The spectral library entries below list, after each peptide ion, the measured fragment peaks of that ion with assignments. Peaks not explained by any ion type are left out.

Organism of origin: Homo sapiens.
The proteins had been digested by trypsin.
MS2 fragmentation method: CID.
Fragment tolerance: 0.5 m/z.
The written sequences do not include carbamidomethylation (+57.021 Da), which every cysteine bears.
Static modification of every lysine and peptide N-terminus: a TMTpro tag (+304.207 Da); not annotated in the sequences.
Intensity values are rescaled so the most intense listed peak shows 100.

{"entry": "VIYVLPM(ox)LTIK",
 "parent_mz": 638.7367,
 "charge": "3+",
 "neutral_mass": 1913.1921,
 "peak_mz": [446.80, 451.35, 502.85, 511.80, 564.41, 565.42, 625.37, 665.44, 666.84, 675.93, 723.44, 732.93, 779.56, 780.52, 892.62, 893.59, 1022.55],
 "y": [3, 100, 11, 45, 17, 6, 8, 9, 14, 14, 65, 14, 6, 3, 44, 24, 4],
 "label": ["b5^2", "y1", "y6-18^2", "y6^2", "y2", "y2 iso1", "b8^2", "y3", "b9-18^2", "b9^2", "b10-18^2", "b10^2", "b4", "b4 iso1", "b5", "b5 iso1", "y6"]}
Certainty: 99%

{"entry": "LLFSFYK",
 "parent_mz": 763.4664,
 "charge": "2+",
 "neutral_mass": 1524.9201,
 "peak_mz": [390.31, 418.30, 451.29, 503.35, 531.37, 532.37, 614.39, 615.19, 650.45, 678.46, 679.39, 754.41, 848.56, 849.46, 894.56, 912.60, 995.56, 996.57, 1075.62, 1076.59, 1108.66, 1109.62],
 "y": [22, 78, 45, 8, 75, 10, 53, 5, 11, 65, 8, 18, 79, 17, 19, 22, 100, 22, 29, 8, 95, 25],
 "label": ["a1", "b1", "y1", "a2", "b2", "b2 iso1", "y2", "y2 iso1", "a3", "b3", "b3 iso1", "prec-18^2", "y4", "y4 iso1", "b5-18", "b5", "y5", "y5 iso1", "b6", "b6 iso1", "y6", "y6 iso1"]}
Certainty: 98%

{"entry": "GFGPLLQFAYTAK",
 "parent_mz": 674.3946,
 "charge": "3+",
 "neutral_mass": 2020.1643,
 "peak_mz": [445.23, 451.33, 452.29, 509.30, 522.35, 523.33, 582.83, 618.34, 623.44, 624.35, 699.87, 750.88, 768.44, 769.38, 776.46, 776.91, 785.85, 786.38, 857.49, 889.53, 1017.62],
 "y": [9, 100, 16, 7, 43, 10, 22, 30, 26, 9, 19, 28, 10, 4, 5, 67, 7, 17, 5, 8, 4],
 "label": ["b6^2", "y1", "y1 iso1", "b2", "y2", "y2 iso1", "b8^2", "b9^2", "y3", "y3 iso1", "b10^2", "b11^2", "y4-18", "y4-18 iso1", "b5", "b12-18^2", "b12^2", "y4", "y5", "b6", "b7"]}
Certainty: 99%

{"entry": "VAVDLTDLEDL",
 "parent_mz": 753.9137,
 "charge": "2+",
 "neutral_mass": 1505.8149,
 "peak_mz": [247.10, 358.13, 376.16, 404.27, 475.30, 489.27, 574.32, 604.33, 687.32, 689.44, 705.24, 744.87, 802.47, 803.45, 903.56, 904.52, 933.41, 1018.59, 1019.55, 1103.57, 1131.69, 1132.61, 1260.71, 1375.75],
 "y": [12, 30, 25, 44, 15, 13, 94, 16, 24, 33, 22, 47, 90, 14, 82, 18, 24, 100, 17, 25, 63, 14, 26, 20],
 "label": ["y2", "y3-18", "y3", "b1", "b2", "y4", "b3", "y5", "y6-18", "b4", "y6", "prec-18^2", "b5", "b5 iso1", "b6", "b6 iso1", "y8", "b7", "b7 iso1", "y10", "b8", "b8 iso1", "b9", "b10"]}
Certainty: 99%

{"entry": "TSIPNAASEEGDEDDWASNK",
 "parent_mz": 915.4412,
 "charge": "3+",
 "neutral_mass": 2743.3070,
 "peak_mz": [451.38, 493.27, 565.39, 566.35, 588.45, 606.38, 607.38, 635.38, 652.44, 653.44, 705.47, 706.47, 723.46, 724.43, 817.52, 888.55, 889.52, 959.57, 960.48, 1011.47, 1047.44, 1139.57, 1175.64, 1176.60, 1304.69, 1305.70],
 "y": [28, 10, 33, 10, 14, 100, 28, 15, 100, 33, 11, 13, 71, 27, 11, 18, 10, 42, 24, 22, 39, 15, 18, 10, 19, 13],
 "label": ["y1", "b2", "y2", "y2 iso1", "b3-18 or b9^2", "b3", "b3 iso1", "y3-17", "y3", "y3 iso1", "y4-18", "y4-17", "y4", "y4 iso1", "b5", "b6", "b6 iso1", "b7", "b7 iso1", "b16^2", "b17^2", "y7", "b9", "b9 iso1", "b10", "b10 iso1"]}
Certainty: 99%